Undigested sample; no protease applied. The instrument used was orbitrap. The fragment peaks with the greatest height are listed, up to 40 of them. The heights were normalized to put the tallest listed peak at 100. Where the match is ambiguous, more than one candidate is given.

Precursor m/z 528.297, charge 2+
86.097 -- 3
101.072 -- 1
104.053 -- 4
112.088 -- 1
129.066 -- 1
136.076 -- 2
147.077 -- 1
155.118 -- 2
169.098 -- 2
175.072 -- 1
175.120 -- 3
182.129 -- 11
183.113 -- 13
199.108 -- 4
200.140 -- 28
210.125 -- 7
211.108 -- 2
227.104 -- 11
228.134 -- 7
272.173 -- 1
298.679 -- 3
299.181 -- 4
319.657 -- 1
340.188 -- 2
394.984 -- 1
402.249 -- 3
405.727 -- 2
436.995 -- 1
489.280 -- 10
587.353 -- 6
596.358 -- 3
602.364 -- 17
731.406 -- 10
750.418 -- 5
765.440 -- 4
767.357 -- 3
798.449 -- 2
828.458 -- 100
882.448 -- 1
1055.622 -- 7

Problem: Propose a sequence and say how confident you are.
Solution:
- QVPEISGVAR [secure]

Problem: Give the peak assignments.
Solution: y1+ +R at 175.12, y4+ +GVA at 402.25, y5+ +S at 489.28, y6+ +I at 602.36, y7+ +E at 731.41, y8+ +P at 828.46, b2+ +QV at 228.13, y8-H2O++ at 405.73, b2-H2O+ at 210.13, b2-NH3+ at 211.11, a1+ at 101.07, a2+ at 200.14, internal-PE-CO at 199.11, internal-PE at 227.10, internal-PEI at 340.19, immonium L/I at 86.10, immonium R-NH3 at 112.09

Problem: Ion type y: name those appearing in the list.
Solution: y1, y4, y5, y6, y7 and y8.